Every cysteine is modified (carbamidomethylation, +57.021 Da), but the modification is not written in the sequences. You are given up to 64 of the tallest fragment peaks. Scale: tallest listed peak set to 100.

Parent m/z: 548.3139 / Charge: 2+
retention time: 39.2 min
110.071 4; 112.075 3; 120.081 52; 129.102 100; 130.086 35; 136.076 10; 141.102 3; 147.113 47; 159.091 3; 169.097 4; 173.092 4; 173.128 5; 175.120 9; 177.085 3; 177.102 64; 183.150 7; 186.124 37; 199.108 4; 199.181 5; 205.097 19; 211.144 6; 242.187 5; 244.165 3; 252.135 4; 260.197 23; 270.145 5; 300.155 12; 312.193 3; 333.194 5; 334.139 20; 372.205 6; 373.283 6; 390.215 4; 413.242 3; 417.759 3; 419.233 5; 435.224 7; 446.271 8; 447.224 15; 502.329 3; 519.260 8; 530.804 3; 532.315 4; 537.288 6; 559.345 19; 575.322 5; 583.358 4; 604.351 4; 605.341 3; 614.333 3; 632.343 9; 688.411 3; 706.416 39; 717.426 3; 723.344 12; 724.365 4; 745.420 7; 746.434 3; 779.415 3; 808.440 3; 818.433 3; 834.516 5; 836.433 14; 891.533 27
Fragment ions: 120.081 = imm(F); 129.102 = y1-H2O; 130.086 = y1-NH3; 147.113 = y1; 177.102 = a2; 186.124 = internal-GK; 205.097 = b2; 242.187 = y2-H2O; 260.197 = y2; 300.155 = internal-GEL; 333.194 = internal-FGK; 334.139 = internal-FGE; 372.205 = b4-H2O; 373.283 = y3; 390.215 = b4; 413.242 = internal-GELL; 417.759 = y7^2+; 446.271 = y8^2+; 447.224 = internal-FGEL; 502.329 = y4; 537.288 = b5; 559.345 = y5; 688.411 = y6-H2O; 706.416 = y6; 723.344 = b7; 808.440 = a8; 818.433 = b8-H2O; 834.516 = y7; 836.433 = b8; 891.533 = y8
Putative IDs:
* GFGKFGELLK 99%
Modified residues: none; Chemical formula: C53H82N12O13; Theoretical neutral mass: 1094.6124 Da; Error: +0.7 ppm; Explained intensity: 79%; Backbone bonds with an ion: 8 of 9; Precursor neutral mass: 1094.613 Da

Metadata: The data were collected using HCD fragmentation. Origin: chemical peptide synthesis.